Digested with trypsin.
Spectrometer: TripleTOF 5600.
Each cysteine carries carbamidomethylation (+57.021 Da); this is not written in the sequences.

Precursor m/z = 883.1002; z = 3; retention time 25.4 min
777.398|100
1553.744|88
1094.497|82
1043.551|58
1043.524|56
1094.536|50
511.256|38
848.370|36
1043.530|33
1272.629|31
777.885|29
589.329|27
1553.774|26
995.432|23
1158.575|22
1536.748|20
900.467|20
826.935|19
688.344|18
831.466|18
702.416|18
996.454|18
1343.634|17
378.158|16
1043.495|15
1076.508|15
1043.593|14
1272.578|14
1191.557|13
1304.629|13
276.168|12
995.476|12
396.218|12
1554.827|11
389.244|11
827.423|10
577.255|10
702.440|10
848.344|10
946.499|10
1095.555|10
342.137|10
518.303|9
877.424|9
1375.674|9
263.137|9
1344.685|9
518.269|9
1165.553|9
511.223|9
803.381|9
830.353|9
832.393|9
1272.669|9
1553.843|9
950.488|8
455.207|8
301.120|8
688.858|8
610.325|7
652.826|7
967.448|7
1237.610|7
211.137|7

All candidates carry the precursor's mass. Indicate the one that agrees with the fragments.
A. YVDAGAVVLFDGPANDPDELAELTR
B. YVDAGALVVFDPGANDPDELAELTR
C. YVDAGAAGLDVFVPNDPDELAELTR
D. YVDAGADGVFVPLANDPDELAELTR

Choice D (YVDAGADGVFVPLANDPDELAELTR). Series b and y, matched ions: 15 for A, 15 for B, 13 for C and 23 for D.

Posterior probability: 99%
Assignments: 777.398 y14++; 1094.497 b11+; 848.370 b9+; 1043.530 y9+; 1272.629 y11+; 589.329 y5+; 1553.774 y14+; 995.432 b10+; 1158.575 y10+; 1536.748 y14-NH3+; 900.467 y16++; 826.935 y15++; 831.466 y7+; 702.416 y6+; 1343.634 y12+; 1076.508 b11-H2O+; 1191.557 b12+; 1304.629 b13+; 276.168 y2+; 389.244 y3+; 577.255 b6+; 946.499 y8+; 518.303 y4+; 877.424 p-NH3+++; 1375.674 b14+; 263.137 b2+; 830.353 b9-H2O+; 967.448 a10+